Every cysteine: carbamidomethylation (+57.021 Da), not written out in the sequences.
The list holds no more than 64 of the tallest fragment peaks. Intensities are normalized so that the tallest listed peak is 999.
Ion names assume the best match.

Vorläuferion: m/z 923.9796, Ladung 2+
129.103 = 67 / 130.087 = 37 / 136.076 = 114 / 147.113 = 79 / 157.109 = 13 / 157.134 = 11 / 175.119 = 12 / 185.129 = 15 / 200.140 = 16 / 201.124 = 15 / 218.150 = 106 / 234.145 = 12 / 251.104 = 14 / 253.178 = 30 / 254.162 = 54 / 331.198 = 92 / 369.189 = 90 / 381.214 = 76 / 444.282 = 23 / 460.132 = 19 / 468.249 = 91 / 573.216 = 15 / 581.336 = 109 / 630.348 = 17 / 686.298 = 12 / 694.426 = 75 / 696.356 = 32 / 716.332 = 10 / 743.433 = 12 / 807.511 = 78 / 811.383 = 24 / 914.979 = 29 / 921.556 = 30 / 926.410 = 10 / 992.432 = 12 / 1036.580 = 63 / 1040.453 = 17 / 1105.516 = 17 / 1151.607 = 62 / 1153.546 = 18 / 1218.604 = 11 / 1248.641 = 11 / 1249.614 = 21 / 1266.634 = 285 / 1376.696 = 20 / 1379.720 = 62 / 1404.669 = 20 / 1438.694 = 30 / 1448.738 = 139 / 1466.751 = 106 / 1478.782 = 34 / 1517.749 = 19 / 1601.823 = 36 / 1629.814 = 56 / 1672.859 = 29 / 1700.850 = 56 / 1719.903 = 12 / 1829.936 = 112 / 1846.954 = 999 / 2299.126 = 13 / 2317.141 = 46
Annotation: 147.113 -> y(1) +K; 218.150 -> y(2) +A; 381.214 -> y(3) +Y; 696.356 -> y(6) +DLS; 811.383 -> y(7) +D; 926.410 -> y(8) +D; 1040.453 -> y(9) +N; 1153.546 -> y(10) +L; 1478.782 -> y(13) +VIL; 254.162 -> b(2) +RP; 369.189 -> b(3) +D; 581.336 -> b(5) +VI; 694.426 -> b(6) +L; 807.511 -> b(7) +L; 921.556 -> b(8) +N; 1036.580 -> b(9) +D; 1151.607 -> b(10) +D; 1266.634 -> b(11) +D; 1379.720 -> b(12) +L; 1466.751 -> b(13) +S; 1629.814 -> b(14) +Y; 1700.850 -> b(15) +A; 129.103 -> y(1)-H2O; 130.087 -> y(1)-NH3; 200.140 -> y(2)-H2O; 201.124 -> y(2)-NH3; 1672.859 -> y(15)-H2O; 1249.614 -> b(11)-NH3; 1448.738 -> b(13)-H2O; 1601.823 -> a(14); 914.979 -> precursor-H2O++; 1846.954 -> precursor; 251.104 -> internal SY; 460.132 -> internal NDDD; 136.076 -> imm. Y
Candidates:
1. RPDVILLNDDDLSYAK (high)
Modifications: none
Molecular formula: C81H131N21O28
Calculated mass: 1845.9472 Da
Precursor mass error: -1.4 ppm
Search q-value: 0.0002
Source protein: Aminopeptidase N (pepN5, A0ABY3Z653)
Residues: 533-548
Protein's organism: Streptomyces rimosus
Precursor neutral mass: 1845.945 Da

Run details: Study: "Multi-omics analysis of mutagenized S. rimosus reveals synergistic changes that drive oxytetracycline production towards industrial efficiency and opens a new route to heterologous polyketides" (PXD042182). Source organism: Streptomyces rimosus subsp. rimosus. The proteins underwent trypsin digestion. The peptides were measured on Q Exactive HF. Processing: isotope clusters collapsed and converted to charge 1; other peaks left as measured.